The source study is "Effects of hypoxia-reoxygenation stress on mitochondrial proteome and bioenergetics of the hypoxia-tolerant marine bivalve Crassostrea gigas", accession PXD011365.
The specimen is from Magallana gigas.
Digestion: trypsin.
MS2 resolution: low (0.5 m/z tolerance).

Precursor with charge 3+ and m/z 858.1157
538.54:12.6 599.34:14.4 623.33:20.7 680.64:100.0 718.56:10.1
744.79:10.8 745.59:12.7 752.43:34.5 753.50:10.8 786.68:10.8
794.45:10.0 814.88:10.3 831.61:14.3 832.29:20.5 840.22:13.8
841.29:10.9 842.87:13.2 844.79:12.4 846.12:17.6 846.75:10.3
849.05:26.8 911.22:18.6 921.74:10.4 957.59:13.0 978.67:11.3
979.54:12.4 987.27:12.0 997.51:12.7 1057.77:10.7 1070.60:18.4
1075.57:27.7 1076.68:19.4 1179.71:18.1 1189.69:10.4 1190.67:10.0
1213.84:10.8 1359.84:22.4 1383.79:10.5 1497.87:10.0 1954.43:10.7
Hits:
1) SGNNLITEQILEANPLLESFGNAK [90%]
Formula: C112H182N30O39
Backbone bonds with an ion: 8 of 23
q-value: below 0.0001
Residues the ladder does not order: S1-I6, T7-Q9, L11-A13, P15-L17, S19-A23
Interpreted peaks: {"623.33": "y6", "752.43": "y7 +E", "1075.57": "y10 +PLL", "538.54": "y10^2+", "1189.69": "y11 +N", "599.34": "b6", "957.59": "b9 +TEQ", "1070.60": "b10 +I", "1383.79": "b13 +LEA", "1497.87": "b14 +N", "911.22": "b17^2+ +PLL", "1213.84": "b23^2+", "978.67": "y9 or y18-H2O^2+", "753.50": "y7 M+1", "1076.68": "y10 M+1"}